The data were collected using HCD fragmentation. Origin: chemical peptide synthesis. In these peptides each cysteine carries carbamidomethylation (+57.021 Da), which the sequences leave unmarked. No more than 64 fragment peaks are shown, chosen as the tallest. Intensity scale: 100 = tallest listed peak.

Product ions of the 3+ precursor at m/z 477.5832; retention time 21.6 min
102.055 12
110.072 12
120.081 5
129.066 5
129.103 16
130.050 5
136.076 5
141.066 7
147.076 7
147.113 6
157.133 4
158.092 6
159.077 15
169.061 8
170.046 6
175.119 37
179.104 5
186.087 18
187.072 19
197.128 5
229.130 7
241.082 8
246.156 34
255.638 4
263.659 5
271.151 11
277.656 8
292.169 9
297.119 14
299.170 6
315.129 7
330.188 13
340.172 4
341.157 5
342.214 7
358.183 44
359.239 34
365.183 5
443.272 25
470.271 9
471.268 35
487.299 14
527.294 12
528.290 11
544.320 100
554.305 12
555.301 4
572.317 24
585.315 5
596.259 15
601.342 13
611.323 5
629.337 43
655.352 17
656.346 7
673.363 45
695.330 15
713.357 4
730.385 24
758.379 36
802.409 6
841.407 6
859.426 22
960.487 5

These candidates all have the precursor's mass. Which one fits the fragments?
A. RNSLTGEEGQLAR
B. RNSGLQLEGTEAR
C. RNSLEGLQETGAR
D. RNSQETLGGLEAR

Choice A (RNSLTGEEGQLAR).

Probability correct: 99%
Assigned peaks: 102.055 -> immonium E; 141.066 -> internal TG-H2O; 158.092 -> y1-NH3; 159.077 -> internal TG; 169.061 -> internal GE-H2O; 175.119 -> y1; 186.087 -> internal GQ; 187.072 -> internal GE; 229.130 -> y2-NH3; 246.156 -> y2; 271.151 -> b2; 277.656 -> b5-H2O++; 297.119 -> internal EGQ-H2O; 299.170 -> internal GQL; 315.129 -> internal EGQ; 330.188 -> a3; 340.172 -> b3-H2O; 341.157 -> b3-NH3; 342.214 -> y3-NH3; 358.183 -> b3; 359.239 -> y3; 443.272 -> a4; 470.271 -> y4-NH3; 471.268 -> b4; 487.299 -> y4; 527.294 -> y5-NH3; 544.320 -> y5; 554.305 -> b5-H2O; 572.317 -> b5; 601.342 -> a6; 611.323 -> b6-H2O; 629.337 -> b6; 655.352 -> y6-H2O; 673.363 -> y6; 730.385 -> a7; 758.379 -> b7; 802.409 -> y7; 859.426 -> y8